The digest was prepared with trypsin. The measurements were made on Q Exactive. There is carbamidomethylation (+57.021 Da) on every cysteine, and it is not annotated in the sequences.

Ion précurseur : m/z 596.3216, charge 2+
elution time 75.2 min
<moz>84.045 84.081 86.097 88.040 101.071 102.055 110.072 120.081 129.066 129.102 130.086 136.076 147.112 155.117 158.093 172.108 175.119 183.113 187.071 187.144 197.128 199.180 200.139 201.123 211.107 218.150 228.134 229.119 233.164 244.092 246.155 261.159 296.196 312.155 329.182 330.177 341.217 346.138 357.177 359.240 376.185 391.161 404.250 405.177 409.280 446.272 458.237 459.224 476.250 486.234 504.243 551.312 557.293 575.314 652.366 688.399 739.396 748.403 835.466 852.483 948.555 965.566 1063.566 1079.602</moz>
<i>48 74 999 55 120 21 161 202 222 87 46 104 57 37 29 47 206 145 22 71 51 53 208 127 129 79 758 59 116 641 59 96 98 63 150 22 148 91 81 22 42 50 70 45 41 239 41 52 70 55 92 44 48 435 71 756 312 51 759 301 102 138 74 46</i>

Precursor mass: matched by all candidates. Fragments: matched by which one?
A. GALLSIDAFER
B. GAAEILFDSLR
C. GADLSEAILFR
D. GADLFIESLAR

D: GADLFIESLAR.

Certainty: 99%
Fragment assignments:
imm. E-H2O: 84.045
imm. L/I: 86.097
imm. D: 88.040
a(2): 101.071
imm. E: 102.055
imm. F: 120.081
b(2): 129.066
y(1)-NH3: 158.093
y(1): 175.119
internal SL-H2O: 183.113
internal AD: 187.071
internal SL: 201.123
internal DL: 229.119
internal LF-CO: 233.164
b(3): 244.092
y(2): 246.155
internal LF: 261.159
a(4): 329.182
b(4): 357.177
y(3): 359.240
internal DLF: 376.185
y(4): 446.272
a(5): 476.250
b(5)-H2O: 486.234
b(5): 504.243
y(5): 575.314
y(6): 688.399
y(7): 835.466
y(8): 948.555
Further peaks fit a co-eluting peptide: LNILSTFSVAK, 2+, precursor 596.85. Ions: y(1) 147.112, y(2) 218.150, b(2) 228.134, b(3) 341.217, y(4) 404.250, y(6) 652.366, y(7) 739.396, y(8) 852.483, y(9) 965.566, y(10) 1079.602